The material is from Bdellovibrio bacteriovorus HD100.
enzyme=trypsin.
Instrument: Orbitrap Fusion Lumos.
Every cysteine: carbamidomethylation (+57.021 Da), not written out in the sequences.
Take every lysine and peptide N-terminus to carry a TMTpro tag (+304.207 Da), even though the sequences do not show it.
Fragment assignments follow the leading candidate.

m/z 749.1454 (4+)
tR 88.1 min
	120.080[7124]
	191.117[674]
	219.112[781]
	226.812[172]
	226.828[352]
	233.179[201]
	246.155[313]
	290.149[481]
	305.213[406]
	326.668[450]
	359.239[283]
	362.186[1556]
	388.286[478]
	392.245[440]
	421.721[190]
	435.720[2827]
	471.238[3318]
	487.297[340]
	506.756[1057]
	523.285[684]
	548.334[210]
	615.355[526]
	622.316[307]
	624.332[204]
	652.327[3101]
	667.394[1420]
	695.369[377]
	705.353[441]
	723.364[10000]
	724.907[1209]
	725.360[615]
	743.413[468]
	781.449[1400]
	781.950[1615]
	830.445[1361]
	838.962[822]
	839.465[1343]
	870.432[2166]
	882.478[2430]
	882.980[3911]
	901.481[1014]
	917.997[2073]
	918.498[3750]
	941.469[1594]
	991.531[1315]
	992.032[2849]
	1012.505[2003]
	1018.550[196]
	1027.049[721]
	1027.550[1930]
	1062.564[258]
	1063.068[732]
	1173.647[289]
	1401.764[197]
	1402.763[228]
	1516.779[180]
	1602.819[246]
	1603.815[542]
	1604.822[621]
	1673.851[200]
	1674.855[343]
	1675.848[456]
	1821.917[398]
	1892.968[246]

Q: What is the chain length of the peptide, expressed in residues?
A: The peptide has 22 residues.

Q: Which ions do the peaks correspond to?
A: 246.155 y2 +AR, 359.239 y3 +L, 487.297 y4 +Q, 615.355 y5 +Q, 743.413 y6 +Q, 830.445 y7 +S, 901.481 y8 +A, 667.394 y9++ +K, 724.907 y10++ +D, 781.449 y11++ +L, 838.962 y12++ +D, 882.478 y13++ +S, 917.997 y14++ +A, 991.531 y15++ +F, 1027.049 y16++ +A, 1062.564 y17++ +A, 392.245 b1 +S, 523.285 b2 +M, 652.327 b3 +E, 723.364 b4 +A, 870.432 b5 +F, 941.469 b6 +A, 1012.505 b7 +A, 705.353 b4-H2O, 624.332 a3, 695.369 a4, 191.117 int AF-CO, 219.112 int AF, 290.149 int AFA, 548.334 int DK, 120.080 imm F, 305.213 whole tag, 781.950 y11++ isotope, 839.465 y12++ isotope, 882.980 y13++ isotope, 918.498 y14++ isotope, 992.032 y15++ isotope

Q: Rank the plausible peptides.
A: SMEAFAAFASDLDKASQQQLAR
Confidence: 99%

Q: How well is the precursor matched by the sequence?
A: The expected m/z is 749.1466, making the error -1.6 ppm.

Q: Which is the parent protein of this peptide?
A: ATP synthase subunit alpha (atpA, Q6MGM5), residues 393 to 414.

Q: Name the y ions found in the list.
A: y2, y3, y4, y5, y6, y7, y8, y9, y10, y11, y12, y13, y14, y15, y16 and y17.

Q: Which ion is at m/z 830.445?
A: The ion observed at m/z 830.445 is y7. It represents the last 7 residues (SQQQLAR), charge 1+.